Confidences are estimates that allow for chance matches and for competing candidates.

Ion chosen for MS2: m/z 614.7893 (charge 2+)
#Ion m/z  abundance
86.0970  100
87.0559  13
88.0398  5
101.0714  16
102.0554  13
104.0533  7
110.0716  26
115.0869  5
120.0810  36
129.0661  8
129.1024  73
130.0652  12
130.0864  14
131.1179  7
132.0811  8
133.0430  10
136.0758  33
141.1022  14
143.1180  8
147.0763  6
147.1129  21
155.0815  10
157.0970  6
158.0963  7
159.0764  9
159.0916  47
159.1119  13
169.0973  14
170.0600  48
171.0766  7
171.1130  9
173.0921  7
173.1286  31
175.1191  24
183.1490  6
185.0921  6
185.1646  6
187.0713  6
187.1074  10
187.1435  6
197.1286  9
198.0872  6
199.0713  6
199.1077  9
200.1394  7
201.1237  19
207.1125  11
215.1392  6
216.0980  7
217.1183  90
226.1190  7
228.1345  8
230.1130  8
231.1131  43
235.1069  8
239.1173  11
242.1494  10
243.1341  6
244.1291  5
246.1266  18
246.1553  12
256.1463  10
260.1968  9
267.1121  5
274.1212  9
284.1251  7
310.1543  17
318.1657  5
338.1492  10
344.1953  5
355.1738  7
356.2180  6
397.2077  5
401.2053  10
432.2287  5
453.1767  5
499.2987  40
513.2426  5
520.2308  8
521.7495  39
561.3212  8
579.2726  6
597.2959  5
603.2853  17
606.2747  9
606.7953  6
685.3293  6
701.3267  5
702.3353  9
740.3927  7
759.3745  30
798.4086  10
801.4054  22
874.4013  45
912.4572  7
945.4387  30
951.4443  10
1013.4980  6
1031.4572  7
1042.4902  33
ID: WPAN[Deamidated]GVNNEAR [0.99]
Mods: deamidation on N4
Precursor mass error: +0.6 ppm
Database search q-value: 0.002
Protein: Heat-shock protein (GL50803_0016412, A8BQB8)
Residues: 769-779
Protein's organism: Giardia intestinalis
Precursor neutral mass: 1227.564 Da
Order not fixed by the main ion series: G5-V6, N7-E9
Assigned peaks: 87.0559 Imm-N | 102.0554 Imm-E | 159.0916 Imm-W | 175.1191 y1 | 246.1553 y2 | 256.1463 a2 | 284.1251 int. PAN[Deamidated] | 355.1738 b3 | 453.1767 b4-NH3 | 521.7495 y10 2+ | 603.2853 y5 | 606.2747 parent-NH3 2+ | 685.3293 y6-NH3 | 759.3745 y7 | 874.4013 y8 | 945.4387 y9 | 1042.4902 y10

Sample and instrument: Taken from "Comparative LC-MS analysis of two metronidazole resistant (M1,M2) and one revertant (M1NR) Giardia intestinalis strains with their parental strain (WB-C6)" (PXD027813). Species: Giardia lamblia ATCC 50803. For digestion, trypsin was used. Peptides were fragmented with HCD and the spectra were recorded on Q Exactive Plus.